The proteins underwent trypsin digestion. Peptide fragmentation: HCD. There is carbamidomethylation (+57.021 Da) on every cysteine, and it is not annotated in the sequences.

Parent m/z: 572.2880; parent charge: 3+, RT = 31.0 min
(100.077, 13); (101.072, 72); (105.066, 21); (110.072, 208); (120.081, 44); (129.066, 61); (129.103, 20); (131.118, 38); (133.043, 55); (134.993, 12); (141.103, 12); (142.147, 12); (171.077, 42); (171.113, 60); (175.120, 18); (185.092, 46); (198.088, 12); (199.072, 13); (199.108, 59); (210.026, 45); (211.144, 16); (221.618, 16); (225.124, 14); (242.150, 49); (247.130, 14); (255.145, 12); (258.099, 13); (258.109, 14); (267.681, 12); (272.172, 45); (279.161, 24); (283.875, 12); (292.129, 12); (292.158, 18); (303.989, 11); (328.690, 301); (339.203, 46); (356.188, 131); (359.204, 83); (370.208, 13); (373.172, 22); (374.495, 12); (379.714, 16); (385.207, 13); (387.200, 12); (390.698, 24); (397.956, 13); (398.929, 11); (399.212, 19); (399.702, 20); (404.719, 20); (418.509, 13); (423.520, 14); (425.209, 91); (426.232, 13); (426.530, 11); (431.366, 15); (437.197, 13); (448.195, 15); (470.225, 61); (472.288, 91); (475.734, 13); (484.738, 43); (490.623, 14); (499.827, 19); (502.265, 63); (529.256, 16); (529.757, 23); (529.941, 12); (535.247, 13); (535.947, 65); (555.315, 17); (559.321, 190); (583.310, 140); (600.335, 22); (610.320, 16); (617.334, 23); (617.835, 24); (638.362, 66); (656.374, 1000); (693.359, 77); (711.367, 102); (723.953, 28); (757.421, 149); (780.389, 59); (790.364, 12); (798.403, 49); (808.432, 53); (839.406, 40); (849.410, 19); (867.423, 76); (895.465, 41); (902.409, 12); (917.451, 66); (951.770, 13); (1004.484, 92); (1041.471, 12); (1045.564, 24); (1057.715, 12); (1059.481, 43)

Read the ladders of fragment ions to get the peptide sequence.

Taking the precursor at m/z 572.2880 with its charge of 3+, we get a neutral mass of 1713.842 Da.

y ions read from the C-terminal end; the starting point is water plus a proton (19.018):
y1 175.120: +156.102 = R
y2 272.172: +97.052 = P
y3 359.204: +87.032 = S
y4 472.288: +113.084 = L/I
y5 559.321: +87.033 = S
y6 656.374: +97.053 = P
y7 757.421: +101.047 = T
y8 917.451: +160.030 = C(+57.02)
y9 1004.484: +87.033 = S
Spacing between the final y ion and MH+: 710.37 = an unassigned stretch

b-ion ladder, read starting at the N-terminus, from a single proton (1.007):
b2 199.108: +198.101 = a mass that would fit P + T
b4 373.172: +174.064 = a mass that would fit S + S
b5 470.225: +97.053 = P
b6 583.310: +113.085 = L/I
b7 711.367: +128.057 = Q
b8 798.403: +87.036 = S
b10 1059.481: +261.078 = a mass that would fit C(+57.02) + T, or M(+15.99) + N

Together the steps give <gap 198.101><gap 174.064>PLQSCTPSLSPR, with each open stretch written as its mass. L is written for L/I.

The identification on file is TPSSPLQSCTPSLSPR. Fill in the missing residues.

Gap 198.101 -> TP (198.100)
Gap 174.064 -> SS (174.064)
Whole peptide: calculated 1713.836 Da, measured 1713.842.

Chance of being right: 0.98
Peak annotations: 101.072 imm. Q | 133.043 imm. C(cam) | 171.113 a2 | 175.120 y1 | 185.092 internal-PS | 199.108 b2 | 211.144 internal-PL | 242.150 internal-LQ | 255.145 y2-NH3 | 272.172 y2 | 328.690 y6++ | 339.203 internal-PLQ | 359.204 y3 | 370.208 y7-H2O++ | 373.172 b4 | 385.207 internal-SSPL | 426.232 internal-SPLQ | 470.225 b5 | 472.288 y4 | 555.315 a6 | 559.321 y5 | 583.310 b6 | 610.320 internal-PSSPLQ | 638.362 y6-H2O | 656.374 y6 | 693.359 b7-H2O | 711.367 b7 | 757.421 y7 | 780.389 b8-H2O | 798.403 b8 | 917.451 y8 | 1004.484 y9 | 1041.471 b10-H2O | 1059.481 b10